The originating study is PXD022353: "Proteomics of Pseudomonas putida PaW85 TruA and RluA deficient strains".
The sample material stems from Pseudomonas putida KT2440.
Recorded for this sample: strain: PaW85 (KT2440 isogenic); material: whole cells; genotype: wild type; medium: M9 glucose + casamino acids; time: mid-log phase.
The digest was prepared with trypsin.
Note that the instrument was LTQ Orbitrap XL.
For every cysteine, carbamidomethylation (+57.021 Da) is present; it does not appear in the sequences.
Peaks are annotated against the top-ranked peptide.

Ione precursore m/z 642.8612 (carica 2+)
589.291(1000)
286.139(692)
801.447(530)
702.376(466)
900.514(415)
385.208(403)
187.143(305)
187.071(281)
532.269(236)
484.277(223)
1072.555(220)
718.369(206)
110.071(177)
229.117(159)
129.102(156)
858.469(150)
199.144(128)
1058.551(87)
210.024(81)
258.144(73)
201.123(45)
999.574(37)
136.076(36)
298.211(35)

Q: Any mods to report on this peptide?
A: Negative.

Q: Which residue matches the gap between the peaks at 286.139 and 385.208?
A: Difference 99.069, in line with valine (V) (residue mass 99.068).

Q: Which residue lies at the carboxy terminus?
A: Lysine, i.e. K.

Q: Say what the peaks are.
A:
ion	m/z
y(6)+	532.27
y(7)+	589.29
y(8)+	702.38
y(9)+	801.45
y(10)+	900.51
y(11)+	999.57
b(2)+	187.07
b(3)+	286.14
b(4)+	385.21
b(5)+	484.28
y(1)-H2O+	129.10
a(3)+	258.14
internal VV	199.14
internal EV-CO	201.12
internal EV	229.12
internal VVV	298.21

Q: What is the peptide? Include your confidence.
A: GEVVVVLGPSGSGK - 99%

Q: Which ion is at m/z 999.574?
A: The peak at m/z 999.574 is the ion y(11)+, which here means the last 11 residues (VVVLGPSGSGK), charge 1+.

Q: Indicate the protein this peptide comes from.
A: Glutamine transport ATP-binding protein GlnQ (glnQ, Q88D07), residues 31 to 44.

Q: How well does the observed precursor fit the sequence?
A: Theoretical m/z = 642.8615, thus error = -0.5 ppm.